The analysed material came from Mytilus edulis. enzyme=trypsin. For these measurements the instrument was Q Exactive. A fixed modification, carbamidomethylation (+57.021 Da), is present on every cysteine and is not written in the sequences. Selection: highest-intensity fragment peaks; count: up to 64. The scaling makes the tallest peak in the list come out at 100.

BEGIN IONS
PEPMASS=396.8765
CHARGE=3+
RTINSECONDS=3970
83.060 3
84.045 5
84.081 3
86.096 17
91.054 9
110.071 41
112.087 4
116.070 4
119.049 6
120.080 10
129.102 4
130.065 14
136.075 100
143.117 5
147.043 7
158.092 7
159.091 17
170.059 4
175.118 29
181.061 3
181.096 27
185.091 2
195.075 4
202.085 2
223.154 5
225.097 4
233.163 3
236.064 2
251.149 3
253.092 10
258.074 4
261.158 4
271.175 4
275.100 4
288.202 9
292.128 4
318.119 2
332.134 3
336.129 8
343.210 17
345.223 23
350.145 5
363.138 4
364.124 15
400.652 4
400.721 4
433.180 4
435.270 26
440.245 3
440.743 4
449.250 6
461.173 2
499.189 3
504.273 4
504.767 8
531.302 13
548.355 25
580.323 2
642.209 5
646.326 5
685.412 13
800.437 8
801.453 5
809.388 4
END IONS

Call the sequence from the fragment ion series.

Precursor neutral mass is 1187.608 Da (m/z 396.8765, charge state 3+).

Reading from the C-terminal end, the y series starts at water plus a proton (19.018):
y1 175.118: +156.100 = R
y2 288.202: +113.084 = L/I
y3 435.270: +147.068 = F
y4 548.355: +113.085 = L/I
y5 685.412: +137.057 = H
y6 800.437: +115.025 = D
Delta mass, final y ion to intact peptide (MH+): 388.18 = residues left unassigned

Combined: (388.18 Da)DHLFLR. These steps give only the mass of each gap. Leu and Ile weigh the same, so both are written L.

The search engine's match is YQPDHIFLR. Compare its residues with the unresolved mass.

YQP weighs 388.175, for the gap of 388.18.
Calculated mass 1187.609 Da; observed 1187.608 Da.

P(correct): 0.99
Fragment assignments:
84.045 → Imm-Q-NH3
86.096 → Imm-L/I
110.071 → Imm-H
112.087 → Imm-R-NH3
120.080 → Imm-F
136.075 → Imm-Y
158.092 → y1-NH3
175.118 → y1
223.154 → internal HI-CO
225.097 → internal DH-CO
233.163 → internal IF-CO
251.149 → internal HI
253.092 → internal DH
261.158 → internal IF
271.175 → y2-NH3
275.100 → b2-NH3
288.202 → y2
292.128 → b2
343.210 → y5++
350.145 → internal PDH
400.721 → y6++
435.270 → y3
440.245 → y7-H2O++
449.250 → y7++
504.273 → y8-H2O++
504.767 → y8-NH3++
548.355 → y4
685.412 → y5
800.437 → y6